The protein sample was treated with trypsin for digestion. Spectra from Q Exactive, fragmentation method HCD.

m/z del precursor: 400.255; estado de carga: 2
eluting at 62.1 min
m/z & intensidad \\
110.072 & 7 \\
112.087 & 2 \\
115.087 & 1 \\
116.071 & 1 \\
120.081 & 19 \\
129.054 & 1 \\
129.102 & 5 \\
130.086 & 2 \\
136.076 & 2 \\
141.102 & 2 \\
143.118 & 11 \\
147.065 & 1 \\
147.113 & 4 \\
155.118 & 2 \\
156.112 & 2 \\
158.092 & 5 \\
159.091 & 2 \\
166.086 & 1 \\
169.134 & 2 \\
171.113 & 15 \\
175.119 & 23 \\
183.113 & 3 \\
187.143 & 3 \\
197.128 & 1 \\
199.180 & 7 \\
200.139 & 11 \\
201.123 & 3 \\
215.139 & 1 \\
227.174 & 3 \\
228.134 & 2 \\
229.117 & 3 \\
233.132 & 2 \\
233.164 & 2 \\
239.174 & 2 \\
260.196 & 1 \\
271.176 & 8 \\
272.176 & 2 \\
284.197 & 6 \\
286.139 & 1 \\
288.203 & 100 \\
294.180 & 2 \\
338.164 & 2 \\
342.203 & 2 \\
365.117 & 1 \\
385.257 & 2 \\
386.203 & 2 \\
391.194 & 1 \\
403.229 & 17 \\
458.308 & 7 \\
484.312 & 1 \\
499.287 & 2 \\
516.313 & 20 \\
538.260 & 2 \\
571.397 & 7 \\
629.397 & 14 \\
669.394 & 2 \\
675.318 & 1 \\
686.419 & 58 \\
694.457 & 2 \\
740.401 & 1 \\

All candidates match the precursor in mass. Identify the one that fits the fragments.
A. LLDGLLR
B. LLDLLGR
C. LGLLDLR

C

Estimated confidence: confident
Explained peaks: 175.119 is y1, 288.203 is y2, 403.229 is y3, 516.313 is y4, 629.397 is y5, 686.419 is y6, 171.113 is b2, 284.197 is b3, 158.092 is y1-NH3, 271.176 is y2-NH3, 386.203 is y3-NH3, 499.287 is y4-NH3, 669.394 is y6-NH3, 143.118 is a2, 199.180 is int(LL-CO), 201.123 is int(LD-CO), 227.174 is int(LL), 229.117 is int(LD), 342.203 is int(LLD), 112.087 is immonium R-NH3